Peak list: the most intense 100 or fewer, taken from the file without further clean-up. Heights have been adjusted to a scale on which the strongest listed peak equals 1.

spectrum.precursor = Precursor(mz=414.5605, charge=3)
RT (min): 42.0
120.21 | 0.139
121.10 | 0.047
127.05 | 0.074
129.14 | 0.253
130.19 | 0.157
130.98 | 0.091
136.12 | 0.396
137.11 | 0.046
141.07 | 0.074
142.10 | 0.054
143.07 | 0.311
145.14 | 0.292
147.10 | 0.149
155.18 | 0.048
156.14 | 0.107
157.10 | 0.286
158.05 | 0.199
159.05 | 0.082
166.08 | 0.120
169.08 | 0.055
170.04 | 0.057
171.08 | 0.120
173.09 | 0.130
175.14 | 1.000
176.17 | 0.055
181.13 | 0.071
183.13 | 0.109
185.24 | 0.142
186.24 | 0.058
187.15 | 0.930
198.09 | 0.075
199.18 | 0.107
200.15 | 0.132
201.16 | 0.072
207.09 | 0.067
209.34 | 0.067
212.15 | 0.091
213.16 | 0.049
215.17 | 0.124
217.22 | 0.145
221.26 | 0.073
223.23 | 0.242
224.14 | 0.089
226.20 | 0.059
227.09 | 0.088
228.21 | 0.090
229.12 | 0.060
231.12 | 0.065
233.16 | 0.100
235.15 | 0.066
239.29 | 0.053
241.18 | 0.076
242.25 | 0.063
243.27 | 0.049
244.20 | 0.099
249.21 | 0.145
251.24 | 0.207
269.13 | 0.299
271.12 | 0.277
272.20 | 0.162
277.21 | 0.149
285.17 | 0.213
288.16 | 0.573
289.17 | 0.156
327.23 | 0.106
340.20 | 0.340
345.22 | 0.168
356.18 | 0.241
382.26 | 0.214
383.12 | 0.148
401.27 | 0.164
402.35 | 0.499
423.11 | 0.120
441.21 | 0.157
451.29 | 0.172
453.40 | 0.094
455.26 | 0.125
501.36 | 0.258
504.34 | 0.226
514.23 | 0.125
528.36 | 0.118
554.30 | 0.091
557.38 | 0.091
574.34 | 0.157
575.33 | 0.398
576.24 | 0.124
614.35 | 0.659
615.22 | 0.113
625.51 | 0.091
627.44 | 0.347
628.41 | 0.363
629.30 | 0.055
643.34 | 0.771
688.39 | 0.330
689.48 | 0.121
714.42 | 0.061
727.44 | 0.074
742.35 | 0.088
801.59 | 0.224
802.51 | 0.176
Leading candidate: TAMHIIASELR
Probability correct: 99%
Formula: C53H92N16O16S
Theoretical neutral mass: 1240.6598 Da
Precursor error: -0.1 ppm
Cleavages seen: 6 of 10
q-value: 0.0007
From protein: Type III restriction enzyme (MSMEI_1204, I7F7X4)
Location: 201-211
Observed mass: 1240.660 Da
Marked peaks: 175.14 is y(1) | 288.16 is y(2) or y(5)^2 | 575.33 is y(5) | 688.39 is y(6) | 145.14 is a(2) | 157.10 is y(1)-H2O | 504.34 is y(4) | 801.59 is y(7) | 401.27 is y(7)^2 | 441.21 is b(4) | 173.09 is b(2) | 576.24 is y(5) iso1 | 689.48 is y(6) iso1 | 554.30 is b(5) | 221.26 is b(4)^2 | 155.18 is b(2)-H2O

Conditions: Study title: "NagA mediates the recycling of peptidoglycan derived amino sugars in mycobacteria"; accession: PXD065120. The sample was taken from Mycolicibacterium smegmatis. The digest was prepared with trypsin. Instrument used: Orbitrap Fusion. The fragment scans are low resolution (about ±0.5 m/z).